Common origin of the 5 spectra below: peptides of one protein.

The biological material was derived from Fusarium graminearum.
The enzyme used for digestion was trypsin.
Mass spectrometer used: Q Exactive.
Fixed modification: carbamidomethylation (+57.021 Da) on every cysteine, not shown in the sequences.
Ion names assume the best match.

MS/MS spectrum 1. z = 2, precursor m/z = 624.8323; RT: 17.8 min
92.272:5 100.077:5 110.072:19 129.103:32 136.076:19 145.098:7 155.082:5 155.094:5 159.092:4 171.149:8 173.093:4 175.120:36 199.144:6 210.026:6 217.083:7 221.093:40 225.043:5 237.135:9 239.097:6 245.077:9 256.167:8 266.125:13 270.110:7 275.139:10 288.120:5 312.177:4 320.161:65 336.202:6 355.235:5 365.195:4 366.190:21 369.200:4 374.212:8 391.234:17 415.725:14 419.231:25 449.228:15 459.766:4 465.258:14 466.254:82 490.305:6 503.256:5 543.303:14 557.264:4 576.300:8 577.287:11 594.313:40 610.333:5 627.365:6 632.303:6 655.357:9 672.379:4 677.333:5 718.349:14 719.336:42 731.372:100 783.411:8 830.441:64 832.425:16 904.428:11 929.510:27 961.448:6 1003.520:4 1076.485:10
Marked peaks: y1 (175.120) | y2 (312.177) | y3 (369.200) | y4 (466.254) | y5 (594.313) | y6 (731.372) | y6++ (366.190) | y7 (830.441) | y7++ (415.725) | y8 (929.510) | y8++ (465.258) | y10++ (543.303) | b2 (221.093) | b3 (320.161) | b4 (419.231) | b6 (655.357) | b7 (783.411) | y4-NH3 (449.228) | y5-NH3 (577.287) | a4 (391.234) | a6 (627.365) | PG internal (155.082) | VV-CO internal (171.149) | VV internal (199.144) | VH internal (237.135) | GVV internal (256.167) | HQ internal (266.125) | VVH internal (336.202) | GVVV internal (355.235) | VHQ internal (365.195) | immonium H (110.072) | immonium Y (136.076)
Peptide call: YGVVVHQPGHR
Posterior probability: 99%
Probable co-eluting peptide: ATDELSEEQAR (2+), giving b2 (173.093) | b3 (288.120) | y4 (503.256) | y5 (632.303) | y6 (719.336) | y9 (1076.485)

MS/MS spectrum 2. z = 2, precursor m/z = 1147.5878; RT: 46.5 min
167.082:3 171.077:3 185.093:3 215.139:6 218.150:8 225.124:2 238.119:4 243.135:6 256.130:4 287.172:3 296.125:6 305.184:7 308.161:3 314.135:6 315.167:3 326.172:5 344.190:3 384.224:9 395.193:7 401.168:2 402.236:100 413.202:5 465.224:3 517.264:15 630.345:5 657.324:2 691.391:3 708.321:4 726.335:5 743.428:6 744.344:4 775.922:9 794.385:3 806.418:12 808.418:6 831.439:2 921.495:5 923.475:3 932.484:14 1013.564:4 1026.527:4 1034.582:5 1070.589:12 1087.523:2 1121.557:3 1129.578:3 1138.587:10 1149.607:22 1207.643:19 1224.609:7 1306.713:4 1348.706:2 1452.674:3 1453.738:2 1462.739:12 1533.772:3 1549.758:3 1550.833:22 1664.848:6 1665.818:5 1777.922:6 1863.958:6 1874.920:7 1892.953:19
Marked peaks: y2 (218.150) | y3 (305.184) | y4 (402.236) | y5 (517.264) | y6 (630.345) | y7 (743.428) | y10 (1013.564) | y11 (1070.589) | y12 (1207.643) | y13 (1306.713) | y15 (1550.833) | y15++ (775.922) | y18 (1863.958) | y18++ (932.484) | y20++ (1026.527) | b2 (243.135) | b7 (744.344) | b10 (1087.523) | b14 (1452.674) | b16 (1664.848) | b17 (1777.922) | b18 (1892.953) | y3-H2O (287.172) | y4-H2O (384.224) | y16-H2O++ (831.439) | y18-H2O++ (923.475) | b2-H2O (225.124) | b3-H2O (326.172) | b4-H2O (413.202) | b7-H2O (726.335) | b18-H2O (1874.920) | a2 (215.139) | prec-H2O++ (1138.587) | SP-H2O internal (167.082) | SP internal (185.093) | PSA-H2O internal (238.119) | PSA internal (256.130) | PSE-H2O internal (296.125) | PSE internal (314.135) | SPSE internal (401.168) | PSEPFV internal (657.324)
Peptide call: ELTSPSEPFVHGGNVLIDPSAK
Posterior probability: 99%

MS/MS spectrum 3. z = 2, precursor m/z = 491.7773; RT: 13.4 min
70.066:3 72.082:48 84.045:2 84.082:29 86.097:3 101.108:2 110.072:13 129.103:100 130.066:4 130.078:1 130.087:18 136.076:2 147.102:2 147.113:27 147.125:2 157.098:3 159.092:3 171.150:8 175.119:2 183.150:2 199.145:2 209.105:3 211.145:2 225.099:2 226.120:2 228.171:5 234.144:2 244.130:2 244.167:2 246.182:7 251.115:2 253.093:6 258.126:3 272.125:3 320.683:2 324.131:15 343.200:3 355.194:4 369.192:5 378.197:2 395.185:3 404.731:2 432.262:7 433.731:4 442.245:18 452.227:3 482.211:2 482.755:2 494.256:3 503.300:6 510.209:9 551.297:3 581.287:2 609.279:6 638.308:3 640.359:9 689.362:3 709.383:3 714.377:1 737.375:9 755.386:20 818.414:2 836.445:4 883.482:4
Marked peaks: y1 (147.113) | y2 (246.182) | y3 (432.262) | y4 (503.300) | y5 (640.359) | y5++ (320.683) | y6 (755.386) | y6++ (378.197) | y7 (883.482) | y7++ (442.245) | b2 (228.171) | b3 (343.200) | b5 (551.297) | b6 (737.375) | b6++ (369.192) | b7 (836.445) | y1-H2O (129.103) | y1-NH3 (130.087) | y7-NH3++ (433.731) | b2-NH3 (211.145) | a6 (709.383) | HA internal (209.105) | DH-CO internal (225.099) | KD internal (244.130) | DH internal (253.093) | AW internal (258.126) | DHA internal (324.131) | HAW internal (395.185) | KDHA internal (452.227) | HAWV internal (494.256) | DHAW internal (510.209) | immonium V (72.082) | immonium K-NH3 (84.082) | immonium K (101.108) | immonium H (110.072) | immonium W (159.092)
Peptide call: VKDHAWVK
Posterior probability: 99%

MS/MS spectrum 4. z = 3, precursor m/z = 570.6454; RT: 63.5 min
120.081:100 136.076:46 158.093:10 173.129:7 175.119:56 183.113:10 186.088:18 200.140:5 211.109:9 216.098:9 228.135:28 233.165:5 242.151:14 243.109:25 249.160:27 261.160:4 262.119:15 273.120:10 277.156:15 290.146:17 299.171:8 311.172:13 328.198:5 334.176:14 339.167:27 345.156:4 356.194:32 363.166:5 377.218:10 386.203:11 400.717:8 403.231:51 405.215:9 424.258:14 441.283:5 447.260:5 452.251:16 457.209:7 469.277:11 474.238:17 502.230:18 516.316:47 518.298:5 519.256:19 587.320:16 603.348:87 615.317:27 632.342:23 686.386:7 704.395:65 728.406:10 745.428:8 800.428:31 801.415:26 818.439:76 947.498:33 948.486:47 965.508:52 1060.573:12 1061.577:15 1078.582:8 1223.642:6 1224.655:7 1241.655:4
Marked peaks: y1 (175.119) | y2 (290.146) | y3 (403.231) | y4 (516.316) | y5 (603.348) | y6 (704.395) | y7 (818.439) | y8 (965.508) | y9 (1078.582) | y10 (1241.655) | b2 (228.135) | b3 (299.171) | b4 (356.194) | b5 (469.277) | b6 (632.342) | b7 (745.428) | y1-NH3 (158.093) | y2-NH3 (273.120) | y3-NH3 (386.203) | y6-H2O (686.386) | y7-H2O (800.428) | y7-NH3 (801.415) | y7-H2O++ (400.717) | y8-H2O (947.498) | y8-NH3 (948.486) | y9-H2O (1060.573) | y10-H2O (1223.642) | b2-NH3 (211.109) | b4-NH3 (339.167) | b5-NH3 (452.251) | b6-NH3 (615.317) | b7-NH3 (728.406) | a2 (200.140) | a4 (328.198) | a5 (441.283) | NA internal (186.088) | NT internal (216.098) | IF-CO internal (233.165) | AGL internal (242.151) | NAG internal (243.109) | LY-CO internal (249.160) | IF internal (261.160) | FN internal (262.119) | LY internal (277.156) | GLY internal (334.176) | FNT-H2O internal (345.156) | FNT internal (363.166) | AGLY internal (405.215) | GLYI internal (447.260) | immonium F (120.081) | immonium Y (136.076) | y9-H2O iso1 (1061.577) | y10-H2O iso1 (1224.655)
Peptide call: INAGLYIFNTSILDR
Posterior probability: 98%

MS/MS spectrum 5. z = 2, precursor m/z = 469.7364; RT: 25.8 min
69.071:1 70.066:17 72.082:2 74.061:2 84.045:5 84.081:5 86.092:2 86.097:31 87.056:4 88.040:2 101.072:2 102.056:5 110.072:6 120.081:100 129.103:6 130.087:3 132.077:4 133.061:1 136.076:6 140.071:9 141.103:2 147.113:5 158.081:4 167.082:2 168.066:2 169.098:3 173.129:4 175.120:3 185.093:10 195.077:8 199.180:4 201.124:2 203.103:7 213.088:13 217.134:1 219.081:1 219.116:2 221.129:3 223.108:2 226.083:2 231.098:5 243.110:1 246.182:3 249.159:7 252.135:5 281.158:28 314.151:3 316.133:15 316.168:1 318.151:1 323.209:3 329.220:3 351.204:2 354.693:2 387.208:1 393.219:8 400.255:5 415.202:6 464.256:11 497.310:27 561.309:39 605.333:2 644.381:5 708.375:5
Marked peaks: y1 (147.113) | y2 (246.182) | y3 (393.219) | y4 (464.256) | y5 (561.309) | y5++ (281.158) | y6 (708.375) | y6++ (354.693) | b2 (231.098) | y1-H2O (129.103) | y1-NH3 (130.087) | y3-CH4SO (329.220) | y4-CH4SO (400.255) | y5-CH4SO (497.310) | y5-CH4SO++ (249.159) | y6-CH4SO (644.381) | b2-H2O (213.088) | a1 (102.056) | a2 (203.103) | PA-CO internal (141.103) | PA internal (169.098) | AM(ox) internal (219.081) | PAM(ox) internal (316.133) | FPA internal (316.168) | AM(ox)V internal (318.151) | PAM(ox)V internal (415.202) | immonium P (70.066) | immonium V (72.082) | immonium T (74.061) | immonium E-H2O (84.045) | immonium K-NH3 (84.081) | immonium F (120.081)
Peptide call: ETFPAM(ox)VK
Posterior probability: 99%

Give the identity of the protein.
Mannose-1-phosphate guanyltransferase (MPG1, Q4I1Y5, Gibberella zeae).

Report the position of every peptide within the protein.
YGVVVHQPGHR (144-154), INAGLYIFNTSILDR (172-186), ETFPAMVK (197-204), ELTSPSEPFVHGGNVLIDPSAK (244-265), VKDHAWVK (301-308).

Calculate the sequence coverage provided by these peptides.
The covered part amounts to 64 of 364 residues (18%).